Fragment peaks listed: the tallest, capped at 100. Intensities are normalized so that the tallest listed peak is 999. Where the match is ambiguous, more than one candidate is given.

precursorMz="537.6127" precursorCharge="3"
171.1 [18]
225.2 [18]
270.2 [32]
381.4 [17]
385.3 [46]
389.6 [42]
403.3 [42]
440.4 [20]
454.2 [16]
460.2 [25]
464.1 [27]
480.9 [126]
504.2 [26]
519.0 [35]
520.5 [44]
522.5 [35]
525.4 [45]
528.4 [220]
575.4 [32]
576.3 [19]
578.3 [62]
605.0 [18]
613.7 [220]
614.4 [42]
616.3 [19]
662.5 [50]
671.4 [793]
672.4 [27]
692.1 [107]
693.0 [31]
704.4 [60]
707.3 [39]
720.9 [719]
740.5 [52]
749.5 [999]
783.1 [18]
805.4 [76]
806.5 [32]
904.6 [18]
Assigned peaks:
460.2	y4
575.4	y5
704.4	y6
805.4	y7
403.3	y7(2+)
904.6	y8
578.3	y10(2+)
613.7	y11(2+)
671.4	y12(2+)
720.9	y13(2+)
480.9	y13(3+)
749.5	y14(2+)
171.1	b2
270.2	b3
385.3	b4
806.5	b8
519.0	b10(2+)
662.5	y12-H2O(2+)
740.5	y14-H2O(2+)
Candidates, best first:
  LGVDADK[+8.0142]VTEDASFK[+8.0142] | 0.99
Mods: a heavy SILAC label on K7 and a heavy SILAC label on K15
Chemical formula: C57[13C]12H111N13[15N]4O26
Matched intensity: 81%
Backbone bonds with an ion: 10 of 14
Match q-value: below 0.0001
Protein: Acyl carrier protein (acpP, A6QGD2)
Measured neutral mass: 1609.816 Da

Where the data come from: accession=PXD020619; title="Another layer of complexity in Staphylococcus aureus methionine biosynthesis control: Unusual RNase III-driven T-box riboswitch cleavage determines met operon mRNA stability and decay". The sample originates from Staphylococcus aureus subsp. aureus str. Newman. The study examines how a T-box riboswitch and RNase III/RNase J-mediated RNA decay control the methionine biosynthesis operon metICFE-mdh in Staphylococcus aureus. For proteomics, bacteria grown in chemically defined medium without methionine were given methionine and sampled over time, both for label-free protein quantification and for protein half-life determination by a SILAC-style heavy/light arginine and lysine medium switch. Conditions of this sample: strain: Newman; material: cells; medium: chemically defined medium without methionine; treatment: methionine addition after methionine deprivation; dose: 10 mM methionine. Proteolysis: trypsin. Fragment masses are of low resolution, good to about 0.5 m/z.